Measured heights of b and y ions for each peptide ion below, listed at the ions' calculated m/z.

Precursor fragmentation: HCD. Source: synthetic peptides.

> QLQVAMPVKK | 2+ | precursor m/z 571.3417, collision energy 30
147.113;46 "y1"
242.150;31 "b2"
275.208;27 "y2"
370.208;19 "b3"
374.276;2 "y3"
386.741;2 "y7²⁺"
471.329;79 "y4"
498.289;8 "b9²⁺"
507.312;8 "y9²⁺"
540.314;2 "b5"
602.369;35 "y5"
671.354;6 "b6"
673.407;100 "y6"
772.475;73 "y7"
900.534;65 "y8"
995.571;8 "b9"
1013.618;4 "y9"

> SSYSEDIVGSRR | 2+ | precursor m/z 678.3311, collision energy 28
175.071;6 "b2"
175.119;25 "y1"
338.135;9 "b3"
344.217;100 "y6²⁺"
401.730;26 "y7²⁺"
425.167;8 "b4"
475.274;10 "y4"
509.767;11 "y9²⁺"
574.342;9 "y5"
591.299;18 "y10²⁺"
634.815;4 "y11²⁺"
669.236;15 "b6"
687.426;41 "y6"
782.320;6 "b7"
802.453;9 "y7"
881.389;4 "b8"
931.496;4 "y8"
1018.528;4 "y9"
1181.543;16 "b11"

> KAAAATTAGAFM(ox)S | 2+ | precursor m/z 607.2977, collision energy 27
106.050;2 "y1"
200.139;3 "b2"
253.085;86 "y2"
271.176;5 "b3"
342.214;10 "b4"
372.206;5 "b9²⁺"
400.154;38 "y3"
407.725;24 "b10²⁺"
413.251;20 "b5"
471.191;3 "y4"
481.259;32 "b11²⁺"
514.298;16 "b6"
528.212;9 "y5"
554.776;21 "b12²⁺"
599.249;8 "y6"
615.346;10 "b7"
686.383;19 "b8"
700.297;6 "y7"
743.405;17 "b9"
801.345;5 "y8"
814.442;95 "b10"
872.382;2 "y9"
961.510;100 "b11"